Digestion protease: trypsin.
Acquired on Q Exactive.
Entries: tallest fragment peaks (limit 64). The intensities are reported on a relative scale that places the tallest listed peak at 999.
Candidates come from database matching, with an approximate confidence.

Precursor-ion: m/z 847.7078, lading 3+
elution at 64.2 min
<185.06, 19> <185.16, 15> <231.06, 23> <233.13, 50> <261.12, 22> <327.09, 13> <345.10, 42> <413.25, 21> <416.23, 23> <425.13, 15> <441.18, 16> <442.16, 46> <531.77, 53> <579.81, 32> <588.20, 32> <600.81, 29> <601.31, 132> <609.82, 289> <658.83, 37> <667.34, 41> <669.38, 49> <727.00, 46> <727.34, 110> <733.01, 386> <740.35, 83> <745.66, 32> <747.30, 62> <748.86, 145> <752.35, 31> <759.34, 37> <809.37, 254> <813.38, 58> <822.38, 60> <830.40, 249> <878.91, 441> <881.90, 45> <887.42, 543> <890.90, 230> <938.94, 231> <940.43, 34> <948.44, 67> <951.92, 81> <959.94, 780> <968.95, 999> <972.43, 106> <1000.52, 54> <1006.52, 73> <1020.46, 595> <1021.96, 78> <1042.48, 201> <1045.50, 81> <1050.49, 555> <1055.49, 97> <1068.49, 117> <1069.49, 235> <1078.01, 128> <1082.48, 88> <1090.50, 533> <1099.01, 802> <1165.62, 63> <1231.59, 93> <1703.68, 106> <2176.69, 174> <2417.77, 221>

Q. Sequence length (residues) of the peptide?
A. Residues: 20.

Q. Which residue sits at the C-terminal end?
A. The residue is arginine (R).

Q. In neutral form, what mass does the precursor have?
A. 2540.102 Da [(m/z − 1.00728) × 3].

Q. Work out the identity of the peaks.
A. 416.23 is y4, 669.38 is y6, 413.25 is y7++, 609.82 is y10++, 667.34 is y11++, 748.86 is y12++, 830.40 is y13++, 887.42 is y14++, 968.95 is y15++, 1050.49 is y16++, 1099.01 is y17++, 733.01 is y17+++, 231.06 is b2, 345.10 is b3, 442.16 is b4, 600.81 is y10-H2O++, 601.31 is y10-NH3++, 658.83 is y11-NH3++, 740.35 is y12-NH3++, 878.91 is y14-NH3++, 959.94 is y15-H2O++, 1090.50 is y17-NH3++, 327.09 is b3-H2O, 425.13 is b4-NH3, 588.20 is b5-NH3, 233.13 is int. PY-CO, 261.12 is int. PY, 441.18 is int. YYN

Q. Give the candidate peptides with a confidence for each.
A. DDNPYYNYYDTYERPRPGSR
Match confidence: 0.99
Competing matches: none found